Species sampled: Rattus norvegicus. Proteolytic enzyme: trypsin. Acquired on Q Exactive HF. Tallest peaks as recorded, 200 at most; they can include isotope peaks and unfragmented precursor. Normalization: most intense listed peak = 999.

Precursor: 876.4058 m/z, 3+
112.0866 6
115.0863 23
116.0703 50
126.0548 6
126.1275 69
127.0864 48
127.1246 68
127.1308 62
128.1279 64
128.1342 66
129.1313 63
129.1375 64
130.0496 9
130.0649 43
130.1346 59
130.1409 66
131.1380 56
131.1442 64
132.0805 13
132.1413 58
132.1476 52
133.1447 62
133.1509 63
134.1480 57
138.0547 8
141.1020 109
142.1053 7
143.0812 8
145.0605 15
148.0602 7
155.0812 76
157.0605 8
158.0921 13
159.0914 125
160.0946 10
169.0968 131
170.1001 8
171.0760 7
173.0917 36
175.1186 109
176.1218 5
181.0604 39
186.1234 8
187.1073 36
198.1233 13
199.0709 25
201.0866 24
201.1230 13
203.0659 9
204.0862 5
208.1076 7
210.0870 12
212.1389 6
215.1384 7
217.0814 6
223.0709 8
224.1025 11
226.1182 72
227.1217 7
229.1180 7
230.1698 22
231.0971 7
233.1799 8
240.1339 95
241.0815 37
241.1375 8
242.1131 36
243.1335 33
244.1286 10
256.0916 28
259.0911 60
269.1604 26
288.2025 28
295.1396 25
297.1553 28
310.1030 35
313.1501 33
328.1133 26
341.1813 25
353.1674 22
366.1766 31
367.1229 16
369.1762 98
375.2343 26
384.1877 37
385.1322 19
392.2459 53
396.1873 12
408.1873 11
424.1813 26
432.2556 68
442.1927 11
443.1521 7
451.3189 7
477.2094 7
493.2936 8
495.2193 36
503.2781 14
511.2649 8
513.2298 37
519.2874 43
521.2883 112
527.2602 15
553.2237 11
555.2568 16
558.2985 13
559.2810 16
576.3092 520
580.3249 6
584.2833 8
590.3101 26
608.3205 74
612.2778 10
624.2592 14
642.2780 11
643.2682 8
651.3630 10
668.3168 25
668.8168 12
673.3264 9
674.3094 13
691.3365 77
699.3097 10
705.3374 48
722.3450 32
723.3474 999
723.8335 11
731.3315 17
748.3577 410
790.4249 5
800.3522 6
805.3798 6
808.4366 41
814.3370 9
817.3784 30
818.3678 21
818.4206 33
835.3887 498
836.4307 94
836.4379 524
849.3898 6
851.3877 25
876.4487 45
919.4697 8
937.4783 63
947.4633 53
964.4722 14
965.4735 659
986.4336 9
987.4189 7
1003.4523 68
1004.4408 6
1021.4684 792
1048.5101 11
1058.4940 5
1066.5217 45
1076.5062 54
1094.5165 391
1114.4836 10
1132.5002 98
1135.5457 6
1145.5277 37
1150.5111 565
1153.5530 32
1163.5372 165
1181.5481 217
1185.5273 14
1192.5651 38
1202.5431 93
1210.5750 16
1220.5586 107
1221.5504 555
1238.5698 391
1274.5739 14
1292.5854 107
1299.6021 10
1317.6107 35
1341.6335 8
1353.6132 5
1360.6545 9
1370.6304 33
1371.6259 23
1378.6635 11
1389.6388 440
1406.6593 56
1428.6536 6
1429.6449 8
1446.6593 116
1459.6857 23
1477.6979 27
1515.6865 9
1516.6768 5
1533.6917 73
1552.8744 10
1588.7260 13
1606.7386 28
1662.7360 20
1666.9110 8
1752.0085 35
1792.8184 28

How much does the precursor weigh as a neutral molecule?
The expression (m/z − 1.00728) × 3 evaluates to 2626.196 Da.

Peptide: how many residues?
Peptide length = 23 residues.

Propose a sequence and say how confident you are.
[+304.2071]-SESDLEESGPAAEWSGDGSGSLR
Match probability: 99%

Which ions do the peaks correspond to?
112.0866 (imm R-NH3), 115.0863 (int. AA-CO), 126.1275 (tag reporter), 127.0864 (int. GP-CO), 127.1246 (tag reporter), 127.1308 (tag reporter), 128.1279 (tag reporter), 128.1342 (tag reporter), 129.1313 (tag reporter), 129.1375 (tag reporter), 130.1346 (tag reporter), 130.1409 (tag reporter), 131.1380 (tag reporter), 131.1442 (tag reporter), 132.1413 (tag reporter), 132.1476 (tag reporter), 133.1447 (tag reporter), 133.1509 (tag reporter), 134.1480 (tag reporter), 141.1020 (int. PA-CO), 142.1053 (int. PA-CO isotope), 143.0812 (int. AA), 145.0605 (int. SG), 155.0812 (int. GP), 158.0921 (y1-NH3), 159.0914 (imm W), 160.0946 (imm W isotope), 169.0968 (int. PA), 170.1001 (int. PA isotope), 173.0917 (int. AE-CO), 175.1186 (y1), 176.1218 (y1 isotope), 199.0709 (int. ES-H2O), 201.0866 (int. AE), 201.1230 (int. SL), 203.0659 (int. SD), 215.1384 (int. LE-CO), 217.0814 (int. ES), 224.1025 (int. SGP-H2O), 226.1182 (int. GPA), 227.1217 (int. GPA isotope), 229.1180 (int. DL), 231.0971 (int. EE-CO), 240.1339 (int. PAA), 241.0815 (int. EE-H2O), 241.1375 (int. PAA isotope), 242.1131 (int. SGP), 243.1335 (int. LE), 259.0911 (int. EE), 288.2025 (y2), 297.1553 (int. GPAA), 313.1501 (int. SGPA), 369.1762 (int. PAAE), 375.2343 (y3), 392.2459 (b1), 432.2556 (y4), 493.2936 (a2), 503.2781 (b2-H2O), 519.2874 (y5), 521.2883 (b2), 555.2568 (int. PAAEW), 558.2985 (y6-H2O), 559.2810 (y6-NH3), 576.3092 (y6), 580.3249 (a3), 590.3101 (b3-H2O), 608.3205 (b3), 673.3264 (y7-H2O), 674.3094 (y7-NH3), 691.3365 (y7), 705.3374 (b4-H2O), 723.3474 (b4), 723.8335 (y15++), 731.3315 (y8-NH3), 748.3577 (y8), 808.4366 (a5), 817.3784 (y9-H2O), 818.3678 (y9-NH3), 818.4206 (b5-H2O), 835.3887 (y9), 836.4307 (b5), 937.4783 (a6), 947.4633 (b6-H2O), 965.4735 (b6), 1003.4523 (y10-H2O), 1004.4408 (y10-NH3), 1021.4684 (y10), 1066.5217 (a7), 1076.5062 (b7-H2O), 1094.5165 (b7), 1132.5002 (y11-H2O), 1150.5111 (y11), 1153.5530 (a8), 1163.5372 (b8-H2O), 1181.5481 (b8), 1210.5750 (a9), 1220.5586 (b9-H2O), 1221.5504 (y12), 1238.5698 (b9), 1274.5739 (y13-H2O), 1292.5854 (y13), 1317.6107 (b10-H2O), 1378.6635 (a11), 1389.6388 (y14), 1406.6593 (b11), 1428.6536 (y15-H2O), 1429.6449 (y15-NH3), 1446.6593 (y15), 1459.6857 (b12-H2O), 1477.6979 (b12), 1515.6865 (y16-H2O), 1516.6768 (y16-H2O isotope), 1533.6917 (y16), 1588.7260 (b13-H2O), 1606.7386 (b13), 1662.7360 (y17), 1792.8184 (b14)

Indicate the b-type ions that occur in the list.
b1, b2, b3, b4, b5, b6, b7, b8, b9, b11, b12, b13 and b14.